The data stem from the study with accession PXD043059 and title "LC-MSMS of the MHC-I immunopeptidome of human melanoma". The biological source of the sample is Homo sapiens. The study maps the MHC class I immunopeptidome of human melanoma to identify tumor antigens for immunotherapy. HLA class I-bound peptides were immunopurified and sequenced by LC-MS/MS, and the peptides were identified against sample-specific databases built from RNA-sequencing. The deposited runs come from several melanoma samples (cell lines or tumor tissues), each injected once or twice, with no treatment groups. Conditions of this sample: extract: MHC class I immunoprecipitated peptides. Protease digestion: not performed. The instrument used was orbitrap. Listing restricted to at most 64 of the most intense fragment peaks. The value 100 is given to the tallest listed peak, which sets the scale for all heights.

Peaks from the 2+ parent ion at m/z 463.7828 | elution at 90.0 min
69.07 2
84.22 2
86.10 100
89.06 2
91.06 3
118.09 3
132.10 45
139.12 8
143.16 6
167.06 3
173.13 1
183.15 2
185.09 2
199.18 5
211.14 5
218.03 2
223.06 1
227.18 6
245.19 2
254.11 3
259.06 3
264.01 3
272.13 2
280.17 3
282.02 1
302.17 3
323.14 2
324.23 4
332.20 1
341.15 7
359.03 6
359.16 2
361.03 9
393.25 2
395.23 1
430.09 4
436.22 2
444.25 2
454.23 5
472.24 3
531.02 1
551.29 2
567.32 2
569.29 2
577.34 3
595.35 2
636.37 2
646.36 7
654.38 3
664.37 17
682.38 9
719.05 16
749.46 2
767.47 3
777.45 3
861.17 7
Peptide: LPLPSSSIL (secure)
Chemical formula: C43H75N9O13
Mass error: +2.8 ppm
Share of listed intensity explained: 62%
Neutral mass: 925.551 Da
Residues the ladder does not order: L1-P2, P4-S6
Ions assigned: 132.10 [y1] | 245.19 [y2] | 211.14 [b2] | 324.23 [b3] | 595.35 [b6] | 682.38 [b7] | 227.18 [y2-H2O] | 577.34 [b6-H2O] | 664.37 [b7-H2O] | 777.45 [b8-H2O] | 183.15 [a2] | 654.38 [a7] | 185.09 [int PS] | 254.11 [int PSS-H2O] | 272.13 [int PSS] | 359.16 [int PSSS] | 395.23 [int PLPS] | 472.24 [int PSSSI] | 569.29 [int PLPSSS] | 86.10 [imm(L/I)]